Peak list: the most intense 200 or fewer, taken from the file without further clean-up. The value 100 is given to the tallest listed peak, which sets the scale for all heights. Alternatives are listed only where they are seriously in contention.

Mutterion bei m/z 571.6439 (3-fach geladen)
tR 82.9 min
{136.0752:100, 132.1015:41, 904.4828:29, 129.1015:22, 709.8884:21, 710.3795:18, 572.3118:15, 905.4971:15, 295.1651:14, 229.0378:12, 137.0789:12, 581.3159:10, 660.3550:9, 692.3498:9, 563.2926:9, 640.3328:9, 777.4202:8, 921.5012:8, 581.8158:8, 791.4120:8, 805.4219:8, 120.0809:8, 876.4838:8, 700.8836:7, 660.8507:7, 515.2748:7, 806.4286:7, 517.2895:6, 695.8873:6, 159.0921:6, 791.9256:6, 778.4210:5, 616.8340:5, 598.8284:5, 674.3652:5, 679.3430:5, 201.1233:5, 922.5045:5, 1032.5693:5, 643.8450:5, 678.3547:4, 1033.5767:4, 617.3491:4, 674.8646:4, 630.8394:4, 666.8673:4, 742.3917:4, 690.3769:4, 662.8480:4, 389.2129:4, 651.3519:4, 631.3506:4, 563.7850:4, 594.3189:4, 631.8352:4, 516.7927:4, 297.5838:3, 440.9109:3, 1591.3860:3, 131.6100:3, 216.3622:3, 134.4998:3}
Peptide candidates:
1. KRYDEIVKEVSAYI	very strong
Molecular formula: C78H125N19O24 | Calculated monoisotopic mass: 1711.9145 Da | Error: -2.7 ppm | Cleavages seen: 10 of 13 | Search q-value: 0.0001
Marked peaks:
m/z 132.1015: y1
m/z 136.0752: Imm-Y
m/z 137.0789: Imm-Y iso1
m/z 295.1651: y2
m/z 516.7927: b8²⁺
m/z 563.2926: b4
m/z 581.3159: b9²⁺
m/z 581.8158: b9²⁺ iso1
m/z 630.8394: b10²⁺
m/z 674.3652: b11²⁺
m/z 674.8646: b11²⁺ iso1
m/z 692.3498: b5
m/z 700.8836: b12-H2O²⁺
m/z 709.8884: b12²⁺
m/z 777.4202: a6
m/z 778.4210: a6 iso1
m/z 791.4120: b13²⁺
m/z 805.4219: b6
m/z 806.4286: b6 iso1
m/z 904.4828: b7
m/z 1032.5693: b8
m/z 1033.5767: b8 iso1

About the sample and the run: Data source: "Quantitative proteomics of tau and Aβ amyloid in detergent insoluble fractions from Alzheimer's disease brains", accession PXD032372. The material is from Homo sapiens. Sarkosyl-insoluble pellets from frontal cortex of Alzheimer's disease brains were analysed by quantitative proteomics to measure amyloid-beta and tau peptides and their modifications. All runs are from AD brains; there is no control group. Sample details: material: frontal cortex; clinical group: Alzheimer's disease. The enzyme used for digestion was Lys-N. The instrument in this experiment was Orbitrap Eclipse; ions were fragmented by HCD.